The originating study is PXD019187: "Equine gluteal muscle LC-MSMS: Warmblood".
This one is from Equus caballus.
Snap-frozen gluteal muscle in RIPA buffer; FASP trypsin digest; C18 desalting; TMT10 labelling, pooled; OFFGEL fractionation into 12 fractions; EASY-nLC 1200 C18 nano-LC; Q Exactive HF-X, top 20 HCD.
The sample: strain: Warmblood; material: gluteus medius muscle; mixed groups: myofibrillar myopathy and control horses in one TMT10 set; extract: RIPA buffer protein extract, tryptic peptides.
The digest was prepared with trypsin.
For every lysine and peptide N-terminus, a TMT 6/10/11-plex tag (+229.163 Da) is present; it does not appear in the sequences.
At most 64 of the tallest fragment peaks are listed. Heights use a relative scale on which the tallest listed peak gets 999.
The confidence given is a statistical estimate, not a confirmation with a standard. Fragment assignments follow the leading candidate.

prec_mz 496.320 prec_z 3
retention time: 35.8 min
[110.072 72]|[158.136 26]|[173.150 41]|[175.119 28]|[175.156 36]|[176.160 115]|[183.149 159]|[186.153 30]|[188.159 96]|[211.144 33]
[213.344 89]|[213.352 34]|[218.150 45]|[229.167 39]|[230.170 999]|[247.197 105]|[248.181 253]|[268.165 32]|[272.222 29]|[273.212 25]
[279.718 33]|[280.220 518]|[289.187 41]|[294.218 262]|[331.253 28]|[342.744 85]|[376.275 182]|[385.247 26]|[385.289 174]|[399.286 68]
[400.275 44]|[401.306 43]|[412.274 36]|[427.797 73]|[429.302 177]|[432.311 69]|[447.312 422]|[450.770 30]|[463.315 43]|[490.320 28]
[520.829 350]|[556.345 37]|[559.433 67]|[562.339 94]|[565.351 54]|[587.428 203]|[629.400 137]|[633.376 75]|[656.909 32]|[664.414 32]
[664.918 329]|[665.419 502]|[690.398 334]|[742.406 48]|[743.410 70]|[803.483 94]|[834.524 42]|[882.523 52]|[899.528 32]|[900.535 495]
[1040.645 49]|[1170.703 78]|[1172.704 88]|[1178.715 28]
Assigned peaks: y_1 +K 376.275; y_2 +A 447.312; y_3 +D 562.339; y_4 +A 633.376; y_5 +G 690.398; y_6 +I 803.483; y_7 +P 900.535; y_7++ 450.770; b_1 +K 587.428; b_1++ 294.218; b_2++ +P 342.744; b_3++ +I 399.286; b_4++ +G 427.797; b_5++ +A 463.315; b_6 +D 1040.645; b_6++ 520.829; b_7++ +A 556.345; y_2-H2O 429.302; y_7-H2O 882.523; a_1 559.433; precursor-H2O+++ 490.320; internal-PIG 268.165; whole tag 230.170
Matches:
  KPIGADAK: 99%
Elemental formula: C59[13C]12H122N13[15N]3O17
Calculated mass: 1485.9487 Da
Share of listed intensity explained: 53%
Bond coverage: 7 of 7
Protein: Four and a half LIM domains protein 1 (FHL1, A0A9L0R1E1)
Location: 144-151
Order not shown by the fragments: none